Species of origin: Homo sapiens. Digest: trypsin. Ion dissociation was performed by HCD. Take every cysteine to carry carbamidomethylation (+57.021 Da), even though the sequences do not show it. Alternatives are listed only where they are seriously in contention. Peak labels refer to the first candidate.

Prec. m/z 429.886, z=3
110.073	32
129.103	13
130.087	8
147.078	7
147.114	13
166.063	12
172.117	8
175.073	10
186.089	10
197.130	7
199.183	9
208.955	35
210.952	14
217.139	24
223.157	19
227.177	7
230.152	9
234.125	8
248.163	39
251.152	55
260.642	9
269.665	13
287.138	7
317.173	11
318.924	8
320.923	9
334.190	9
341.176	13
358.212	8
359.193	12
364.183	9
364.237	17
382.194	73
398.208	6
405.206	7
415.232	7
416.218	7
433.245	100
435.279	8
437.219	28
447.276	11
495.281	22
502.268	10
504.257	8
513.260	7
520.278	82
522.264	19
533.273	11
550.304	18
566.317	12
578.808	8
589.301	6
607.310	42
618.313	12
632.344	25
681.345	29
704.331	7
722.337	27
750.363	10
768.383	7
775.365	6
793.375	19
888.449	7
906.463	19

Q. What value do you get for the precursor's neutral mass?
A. The value is 1286.636 Da, the product of (m/z − 1.00728) and 3.

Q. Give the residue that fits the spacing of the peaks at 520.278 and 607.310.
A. The gap equals 87.032 and corresponds to serine (S), which has a residue mass of 87.032.

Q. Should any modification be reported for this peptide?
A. No, none.

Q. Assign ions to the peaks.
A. imm H at 110.073; y1-H2O+ at 129.103; y1-NH3+ at 130.087; SS-CO internal at 147.078; y1+ at 147.114; SS internal at 175.073; GQ internal at 186.089; a2+ at 217.139; IH-CO internal at 223.157; y2-H2O+ at 230.152; y2+ at 248.163; IH internal at 251.152; y5++ at 260.642; GQT internal at 287.138; b6++ at 341.176; y3-H2O+ at 358.212; y3-NH3+ at 359.193; b3-H2O+ at 364.183; IHL internal at 364.237; b3+ at 382.194; y4-H2O+ at 415.232; y4-NH3+ at 416.218; y4+ at 433.245; IHLA internal at 435.279; HLAD internal at 437.219; b4+ at 495.281; y5-H2O+ at 502.268; y10-H2O++ at 513.260; y5+ at 520.278; y10++ at 522.264; b5+ at 566.317; y11++ at 578.808; y6-H2O+ at 589.301; y6+ at 607.310; b6+ at 681.345; y7-H2O+ at 704.331; y7+ at 722.337; b7-H2O+ at 750.363; b7+ at 768.383; y8-H2O+ at 775.365; y8+ at 793.375; y9-H2O+ at 888.449; y9+ at 906.463

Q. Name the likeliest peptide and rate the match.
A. MIHLADSSGQTK
Reliability: confident

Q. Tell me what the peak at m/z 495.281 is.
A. The peak at m/z 495.281 is assigned to b4+, which represents the first 4 residues (MIHL), charge 1+.

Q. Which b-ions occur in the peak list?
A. b3, b4, b5, b6 and b7.